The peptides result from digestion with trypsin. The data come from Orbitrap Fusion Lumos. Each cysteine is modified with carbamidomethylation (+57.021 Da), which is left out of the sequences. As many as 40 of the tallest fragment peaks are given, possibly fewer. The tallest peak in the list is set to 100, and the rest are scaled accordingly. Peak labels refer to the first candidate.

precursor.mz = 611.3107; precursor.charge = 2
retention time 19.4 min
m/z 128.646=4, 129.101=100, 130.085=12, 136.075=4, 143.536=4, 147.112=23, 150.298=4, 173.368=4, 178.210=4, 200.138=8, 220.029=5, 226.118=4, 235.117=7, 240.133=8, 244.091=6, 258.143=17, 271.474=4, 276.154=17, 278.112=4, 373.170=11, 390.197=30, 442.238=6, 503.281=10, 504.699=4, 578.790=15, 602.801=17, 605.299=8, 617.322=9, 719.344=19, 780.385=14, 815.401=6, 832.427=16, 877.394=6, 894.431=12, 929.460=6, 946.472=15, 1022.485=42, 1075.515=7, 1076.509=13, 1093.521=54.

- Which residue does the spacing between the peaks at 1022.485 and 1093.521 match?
  The difference is 71.036, which corresponds to alanine (A), residue mass 71.037.

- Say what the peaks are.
  129.101: y1-H2O | 1093.521: y10 | 1022.485: y9 | 390.197: y3 | 147.112: y1 | 719.344: b7 | 602.801: precursor-NH3++ | 276.154: y2 | 258.143: y2-H2O | 832.427: b8 | 946.472: b9 | 780.385: y6 | 894.431: y7 | 130.085: y1-NH3 | 373.170: y3-NH3 | 503.281: y4 | 617.322: y5 | 200.138: b2 | 240.133: b3-NH3 | 605.299: b6 | 1075.515: b10 | 442.238: b5 | 244.091: NE internal | 815.401: b8-NH3 | 877.394: y7-NH3 | 278.112: NY internal | 136.075: imm Y

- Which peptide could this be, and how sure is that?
  KAGANYNINEK (99%)

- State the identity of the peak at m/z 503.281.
  The identity of the m/z 503.281 peak is y4: the last 4 residues (INEK), charge 1+.

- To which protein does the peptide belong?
  SusC-like TonB-dependent receptor (Fjoh_0736, A5FLZ8), residues 633 to 643.

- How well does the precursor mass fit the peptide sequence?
  Theoretical m/z = 611.3148, thus error = -6.6 ppm.

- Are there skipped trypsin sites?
  1 in total, after K1.